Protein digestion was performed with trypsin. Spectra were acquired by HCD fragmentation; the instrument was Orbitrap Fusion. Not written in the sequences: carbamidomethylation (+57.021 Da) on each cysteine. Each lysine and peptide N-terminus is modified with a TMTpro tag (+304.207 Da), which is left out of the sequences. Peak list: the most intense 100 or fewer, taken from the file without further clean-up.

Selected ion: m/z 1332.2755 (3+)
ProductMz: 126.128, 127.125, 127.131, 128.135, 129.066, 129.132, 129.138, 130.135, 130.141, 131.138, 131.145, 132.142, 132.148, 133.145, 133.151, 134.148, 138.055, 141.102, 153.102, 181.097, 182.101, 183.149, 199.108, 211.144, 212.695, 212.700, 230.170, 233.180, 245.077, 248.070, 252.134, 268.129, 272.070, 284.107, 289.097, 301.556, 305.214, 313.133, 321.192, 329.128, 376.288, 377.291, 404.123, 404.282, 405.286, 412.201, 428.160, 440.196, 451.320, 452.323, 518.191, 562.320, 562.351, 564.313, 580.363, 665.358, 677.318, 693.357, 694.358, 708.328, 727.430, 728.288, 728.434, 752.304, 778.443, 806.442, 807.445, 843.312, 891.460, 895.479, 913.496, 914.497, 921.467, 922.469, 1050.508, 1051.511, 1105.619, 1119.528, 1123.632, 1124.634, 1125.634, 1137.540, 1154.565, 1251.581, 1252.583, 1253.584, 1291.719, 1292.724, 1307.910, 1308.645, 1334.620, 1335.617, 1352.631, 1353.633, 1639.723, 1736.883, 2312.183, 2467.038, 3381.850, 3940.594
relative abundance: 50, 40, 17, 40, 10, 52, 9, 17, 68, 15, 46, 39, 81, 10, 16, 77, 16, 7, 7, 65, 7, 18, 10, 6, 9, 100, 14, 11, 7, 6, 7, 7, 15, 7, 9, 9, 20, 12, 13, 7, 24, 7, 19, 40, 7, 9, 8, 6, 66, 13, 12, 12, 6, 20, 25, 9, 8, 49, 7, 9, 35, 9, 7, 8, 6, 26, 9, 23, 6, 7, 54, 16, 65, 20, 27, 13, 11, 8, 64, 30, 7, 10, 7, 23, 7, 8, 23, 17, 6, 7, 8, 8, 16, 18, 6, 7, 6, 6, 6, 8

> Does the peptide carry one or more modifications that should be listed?
The answer is yes: oxidation on M11.

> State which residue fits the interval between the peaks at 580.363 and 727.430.
Observed difference: 147.067. Matching residue: phenylalanine (F). Residue mass: 147.068.

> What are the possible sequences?
VCELDESNTPM[Oxidation]CVCQDPTSCPAPIGEFEK
Probability: 99%
Also possible: nothing close

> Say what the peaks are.
132.148 (reporter), 134.148 (reporter), 130.141 (reporter), 451.320 (y1), 921.467 (b5), 181.097 (internal-TP-H2O), 1123.632 (y7), 913.496 (y5), 129.132 (reporter), 126.128 (reporter), 693.357 (b3), 131.145 (reporter), 128.135 (reporter), 127.125 (reporter), 404.282 (b1), 132.142 (reporter), 727.430 (y3), 1124.634 (y7 iso1), 1050.508 (b6), 806.442 (b4), 580.363 (y2), 376.288 (a1), 1291.719 (y9), 1251.581 (b8), 564.313 (b2), 922.469 (b5 iso1), 305.214 (cleaved tag), 404.123 (internal-CQD), 183.149 (internal-PI-CO), 1353.633 (b9 iso1), 130.135 (reporter), 127.131 (reporter), 1292.724 (y9 iso1), 914.497 (y5 iso1), 1352.631 (b9), 133.151 (reporter), 131.138 (reporter), 452.323 (y1 iso1), 1051.511 (b6 iso1), 562.320 (y7++), 518.191 (internal-CELD), 1105.619 (y7-H2O), 1137.540 (b7), 133.145 (reporter), 199.108 (internal-TP), 129.138 (reporter), 807.445 (b4 iso1), 289.097 (internal-CQ), 665.358 (a3), 1334.620 (b9-H2O), 1119.528 (b7-H2O), 1253.584 (b8 iso2), 1335.617 (b9-H2O iso1), 405.286 (b1 iso1), 694.358 (b3 iso1), 895.479 (y5-H2O), 377.291 (a1 iso1), 245.077 (internal-DE), 329.128 (internal-CPA), 182.101 (internal-TP-H2O iso1), 1736.883 (y13), 1252.583 (b8 iso1), 1125.634 (y7 iso2), 728.434 (y3 iso1), 248.070 (internal-SC), 211.144 (internal-PI), 562.351 (y2-H2O), 778.443 (a4)

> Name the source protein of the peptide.
SPARC (Sparc, P16975), residues 80 to 108.

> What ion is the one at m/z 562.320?
The m/z 562.320 peak is y7++, meaning the last 7 residues (PIGEFEK), charge 2+.

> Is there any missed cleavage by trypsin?
Missed sites: 0.

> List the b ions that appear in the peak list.
b1, b2, b3, b4, b5, b6, b7, b8 and b9.